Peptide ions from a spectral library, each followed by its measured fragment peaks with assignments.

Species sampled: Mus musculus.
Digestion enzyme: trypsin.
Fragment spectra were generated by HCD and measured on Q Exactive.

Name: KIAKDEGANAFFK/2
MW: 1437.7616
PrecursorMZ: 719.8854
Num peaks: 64
101.071 3
101.107 6 a1+
110.071 3
120.080 28 F immonium
129.102 100 y1-H2O+
130.086 14 y1-NH3+
136.075 3
147.112 19 y1+
155.117 11
173.127 5
175.118 6
183.112 5
187.143 5
197.128 3
197.164 13
200.139 12 AK internal
201.123 8
214.190 3 a2+
215.138 6
224.175 4 b2-H2O+
232.139 4
242.186 5 b2+
276.170 5 y2-H2O+
285.227 3 a3+
294.180 30 y2+
296.195 5 b3-NH3+
298.139 3
302.878 13
313.222 8 b3+
425.177 3
441.248 9 y3+
441.317 3 b4+
486.258 3
512.286 4 y4+
538.333 3 b5-H2O+
550.790 3
558.216 4
563.777 3 y10++
599.296 5 y11++
626.329 5 y5+
644.674 3
660.263 3
686.306 3
688.346 5
754.385 8 y7+
777.387 4
813.451 3 b8+
864.417 5
878.429 6
883.427 8 y8+
904.417 3
998.444 18
1024.440 3
1039.458 3
1051.481 4
1111.476 5
1124.504 3
1125.496 6
1126.556 10 y10+
1145.593 11 b11+
1197.587 19 y11+
1224.553 3
1292.654 4 b12+
1310.672 4 y12+
Certainty: very high

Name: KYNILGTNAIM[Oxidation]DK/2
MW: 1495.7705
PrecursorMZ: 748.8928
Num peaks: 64
116.410 5
124.117 5
129.102 100 y1-H2O+
130.085 15 y1-NH3+
136.075 22 Y immonium
139.104 6
141.065 7
146.418 7
147.112 30 y1+
170.989 6
175.118 10
183.112 8
185.164 9
197.165 11
200.091 6
200.138 10
228.134 12
238.933 7
244.164 74
247.142 8
262.138 13 y2+
274.153 10 b2-H2O+
275.137 8 b2-NH3+
278.112 14
292.164 13 b2+
294.179 7
302.886 38
345.175 17 y3-CH4SO+
357.248 32
361.186 11
366.683 6
388.199 7 b3-H2O+
389.180 18 b3-NH3+
391.196 13 YNI internal
406.206 11 b3+
409.175 32 y3+
413.683 7
470.331 6
474.275 7
491.295 21 a4+
502.264 9 b4-NH3+
508.718 7
519.292 17 b4+
522.258 8 y4+
593.294 7 y5+
604.381 8 a5+
632.374 12 b5+
641.724 6
643.339 11 y6-CH4SO+
684.357 16
687.882 24
707.334 10 y6+
716.891 19 parent-CH4SO++
717.392 20 parent-CH4SO++ M+1
801.404 32 y8-CH4SO+
865.404 42 y8+
914.491 21 y9-CH4SO+
978.487 42 y9+
1024.394 6
1091.568 12 y10+
1141.614 18 y11-CH4SO+
1205.612 21 y11+
1304.689 10
1368.675 9 y12+
Certainty: very high

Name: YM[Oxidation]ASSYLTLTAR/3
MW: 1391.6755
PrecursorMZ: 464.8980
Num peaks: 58
102.055 7
102.125 4
110.071 10
112.087 5 R-NH3 immonium
113.071 5
119.049 13
120.080 35
127.086 9
129.102 13
130.065 20
130.086 6
136.075 100 Y immonium
139.234 5
143.393 4
147.112 7
155.081 9 TA-H2O internal
158.092 17 y1-NH3+
159.091 13
164.419 5
170.060 6
173.092 9 TA internal
175.118 54 y1+
180.635 5
180.966 5
187.144 29 LT-CO internal
197.128 7 LT-H2O internal
199.180 5
201.122 5
204.545 72
204.557 51
215.139 8 LT internal
219.079 12 M[Oxidation]A internal
219.112 5
223.107 6
228.097 6
229.130 11 y2-NH3+
230.080 32
234.123 8
244.094 7
246.155 9 y2+
302.869 15
303.177 6
311.105 20 b2+
330.176 11 y3-NH3+
347.203 53 y3+
382.141 10 b3+
412.159 10
414.824 5
424.155 5
447.183 7
454.743 5
460.287 45 y4+
520.184 8
538.194 5 b5-H2O+
561.334 69 y5+
590.323 6
656.408 9 y6-H2O+
1033.238 7
Certainty: very high

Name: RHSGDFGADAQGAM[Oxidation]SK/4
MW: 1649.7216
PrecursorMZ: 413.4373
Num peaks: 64
120.081 32 F immonium
129.102 18 y1-H2O+
130.086 10 y1-NH3+
141.065 10
147.113 10 y1+
159.076 9
169.162 5
173.092 6
193.758 5
205.645 32
205.658 61
216.134 8 y2-H2O+
219.614 8 b4++
229.890 5
234.144 14 y2+
234.882 10
244.092 6 GAD internal
245.661 6
273.817 7
277.127 30 b5++
278.798 16
280.867 6
290.818 5
294.167 10 b2+
300.210 5
302.820 11
302.868 10
302.888 10
317.181 10 y3-CH4SO+
322.787 33
323.814 8
336.664 22
340.798 76
345.763 10
350.662 13 b6++
354.768 23
359.761 7
367.786 13
368.764 9
370.168 8 b7-H2O++
379.172 100 b7++
382.762 9
385.797 7
386.784 8
387.865 11
395.798 8
402.780 8
404.787 7
405.786 8
438.218 7 b4+
445.240 35 y5-CH4SO+
472.205 44 b9++
509.238 42 y5+
535.238 8 b5-H2O+
553.247 53 b5+
556.272 18
620.271 21 y6-NH3+
757.336 47 b7+
800.377 8 a8+
828.370 8 b8+
847.486 5
867.469 6
915.083 6
943.404 16 b9+
Certainty: very high

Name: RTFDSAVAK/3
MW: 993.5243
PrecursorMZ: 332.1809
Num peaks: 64
70.065 36
72.081 100 V immonium
74.060 19 y1++
84.045 37
84.081 72 K-NH3 immonium
86.097 72
88.039 66 D immonium
102.055 34
102.091 9
110.071 25
112.087 14 R-NH3 immonium
113.071 8
120.080 100 F immonium
129.089 22
129.102 90 y1-H2O+
130.049 11
130.086 51 y1-NH3+
131.081 18 SA-CO internal
136.075 11
141.065 8 SA-H2O internal
143.117 25 AV-CO internal
147.112 94 y1+
157.060 8
158.092 9
159.076 13 SA internal
159.112 7 y3++
167.045 10
171.112 23 AV internal
175.118 34
195.087 25
197.128 11
200.138 18 y2-H2O+
201.123 8 y2-NH3+
204.868 28
214.129 12
218.149 100 y2+
230.160 9 a2+
256.092 7
258.143 9 SAV internal
258.155 40 b2+
288.202 21
288.848 23
291.119 8
306.859 12
309.129 30
316.660 7
317.217 47 y3+
359.239 18
361.197 7
367.682 8
376.687 11
377.228 28 a3+
388.254 25 y4+
405.223 54 b3+
408.198 11
422.250 15
448.265 10
460.286 22
475.286 16 y5+
520.250 71 b4+
571.319 8
589.271 24 b5-H2O+
607.281 22 b5+
632.313 10
Certainty: very high

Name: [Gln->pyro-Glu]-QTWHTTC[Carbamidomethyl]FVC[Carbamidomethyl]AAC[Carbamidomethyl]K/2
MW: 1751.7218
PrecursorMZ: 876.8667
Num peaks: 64
129.102 30 y1-H2O+
130.086 22 y1-NH3+
133.043 23 C(cam) immonium
136.075 8
147.112 34 y1+
155.081 6
159.091 22 W immonium
175.119 6
181.060 6
183.149 6
185.165 9
205.080 100
232.074 9 C[Carbamidomethyl]A internal
239.113 7 HT internal
261.087 8
261.157 6
262.140 16
289.132 9 y2-H2O+
290.117 7 y2-NH3+
302.881 18
303.112 13 C[Carbamidomethyl]AA internal
307.142 68 y2+
318.108 20
378.180 27 y3+
389.181 19
417.175 27
449.213 23 y4+
508.230 45 a4+
536.221 34 b4+
573.249 7
593.247 6
609.244 37 y5+
610.256 6
619.263 9 b5-H2O+
637.271 24 b5+
668.784 9 y11-H2O++
677.789 13 y11++
708.315 9 y6+
720.310 12 b6-H2O+
738.317 11 b6+
855.381 7 y7+
867.856 21 parent-H2O++
880.340 9 b7-H2O+
898.348 21 b7+
954.408 8
1015.414 10 y8+
1017.423 10 a8+
1045.416 31 b8+
1061.356 7
1086.640 6
1116.464 35 y9+
1126.467 10 b9-H2O+
1136.546 6
1144.482 29 b9+
1213.516 10
1217.507 36 y10+
1304.516 9 b10+
1336.487 17
1354.595 7
1375.555 10 b11+
1447.605 9
1463.533 6
1491.879 6
1606.556 10
Certainty: very high